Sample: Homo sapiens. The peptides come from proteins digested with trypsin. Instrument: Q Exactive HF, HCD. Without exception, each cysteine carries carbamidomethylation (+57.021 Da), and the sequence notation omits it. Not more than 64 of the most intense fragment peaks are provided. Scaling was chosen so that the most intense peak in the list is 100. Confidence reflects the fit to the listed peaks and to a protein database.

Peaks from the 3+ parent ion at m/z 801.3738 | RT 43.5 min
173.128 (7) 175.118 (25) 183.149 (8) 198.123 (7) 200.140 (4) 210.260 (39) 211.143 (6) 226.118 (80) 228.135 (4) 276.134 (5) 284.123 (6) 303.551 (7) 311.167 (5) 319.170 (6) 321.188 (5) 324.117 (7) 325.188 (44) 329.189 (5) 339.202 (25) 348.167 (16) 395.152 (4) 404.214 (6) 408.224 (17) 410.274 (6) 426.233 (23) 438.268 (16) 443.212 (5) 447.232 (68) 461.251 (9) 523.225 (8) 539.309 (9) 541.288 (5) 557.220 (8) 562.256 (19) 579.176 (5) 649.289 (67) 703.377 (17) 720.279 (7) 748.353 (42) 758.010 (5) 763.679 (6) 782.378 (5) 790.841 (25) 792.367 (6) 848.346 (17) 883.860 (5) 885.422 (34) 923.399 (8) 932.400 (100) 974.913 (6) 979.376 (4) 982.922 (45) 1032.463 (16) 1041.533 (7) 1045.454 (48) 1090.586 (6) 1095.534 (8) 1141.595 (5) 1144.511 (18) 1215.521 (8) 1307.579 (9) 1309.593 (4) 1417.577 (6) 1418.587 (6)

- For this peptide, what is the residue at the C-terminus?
  Arginine (R).

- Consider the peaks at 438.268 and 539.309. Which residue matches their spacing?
  The peaks are 101.041 apart, matching threonine (T) with residue mass 101.048.

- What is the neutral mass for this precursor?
  M = (m/z − 1.00728) × 3 = 2401.100 Da.

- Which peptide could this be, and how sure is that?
  1. IPQVTPADSGEYVCHVSN(+0.98)GAGSR (99%)

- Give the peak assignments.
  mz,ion
932.40,y18^2+
226.12,internal-PQ
447.23,y5
649.29,y7
1045.45,y10
982.92,y19^2+
325.19,internal-PQV
748.35,y8
885.42,y9
790.84,y15^2+
339.20,b3
175.12,y1
426.23,internal-PQVT
562.26,y6
1144.51,y11
848.35,y16^2+
1032.46,y20^2+
438.27,b4
1307.58,y12
539.31,b5
523.23,y10^2+
557.22,internal-PADSGE
923.40,y18-H2O^2+
1095.53,b11
183.15,a2
198.12,internal-PQ-CO
763.68,y22^3+
410.27,a4
211.14,b2
319.17,y3
1418.59,y13-H2O
284.12,internal-PAD
883.86,y17^2+
443.21,y9^2+
321.19,b3-H2O
228.14,internal-QV
200.14,internal-QV-CO